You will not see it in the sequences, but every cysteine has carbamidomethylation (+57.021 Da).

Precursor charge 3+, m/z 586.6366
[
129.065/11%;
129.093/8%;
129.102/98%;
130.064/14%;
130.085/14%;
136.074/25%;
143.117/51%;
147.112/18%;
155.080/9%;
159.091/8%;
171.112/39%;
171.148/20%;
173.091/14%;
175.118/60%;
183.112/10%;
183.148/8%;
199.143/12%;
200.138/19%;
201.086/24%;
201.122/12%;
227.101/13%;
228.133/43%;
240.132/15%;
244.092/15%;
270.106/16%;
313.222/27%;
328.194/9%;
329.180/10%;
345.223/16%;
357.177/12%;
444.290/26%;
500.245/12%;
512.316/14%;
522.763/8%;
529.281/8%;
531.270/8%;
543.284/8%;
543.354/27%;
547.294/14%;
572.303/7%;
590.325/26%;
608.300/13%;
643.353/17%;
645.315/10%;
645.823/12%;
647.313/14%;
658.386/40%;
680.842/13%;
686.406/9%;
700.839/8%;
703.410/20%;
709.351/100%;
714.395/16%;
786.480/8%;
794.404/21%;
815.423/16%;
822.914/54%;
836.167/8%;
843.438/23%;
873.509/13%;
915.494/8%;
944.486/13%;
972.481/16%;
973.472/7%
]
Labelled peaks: y13++ 709.351, y1 175.118, y16++ 822.914, a2 143.117, b3 228.133, b2 171.112, y15++ 794.404, a3 200.138, int GAD 244.092, y4 547.294, y12++ 680.842, int DIQ 357.177, y4-H2O 529.281, y9++ 531.270, y13-NH3++ 700.839
Candidates, best first:
- LGGIGADIQTGLDESRR 90%
Mods: none
Calculated mass: 1756.9068 Da
Mass error: -10.7 ppm
Share of listed intensity explained: 37%
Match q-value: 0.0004
Protein: Chromosome partition protein Smc (smc, A0A0K2G869)
Organism: Nitrospira moscoviensis
Order taken from the database: A6-I8, Q9-D13, E14-R16
Probably co-isolated: IRELMAEEKDVVGLR (3+), giving y3 345.223, y4 444.290, b4 512.316, y5 543.354, b5 643.353, y6 658.386, b6 714.395, y7 786.480, b7 843.438, b8 972.481

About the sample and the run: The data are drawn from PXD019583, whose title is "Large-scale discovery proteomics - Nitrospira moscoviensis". Organism(s): Nitrospira moscoviensis. Conditions of this sample: run type: fraction series; strain: M-1; genome: NZ_CP011801.1; material: cells; medium: NOB mineral salts medium with nitrite; setting: membrane bioreactor, steady state; extract: soluble protein fraction, high pH reversed-phase fractionated; fraction: high pH fraction 4. Digestion enzyme: trypsin. Data acquired on Q Exactive.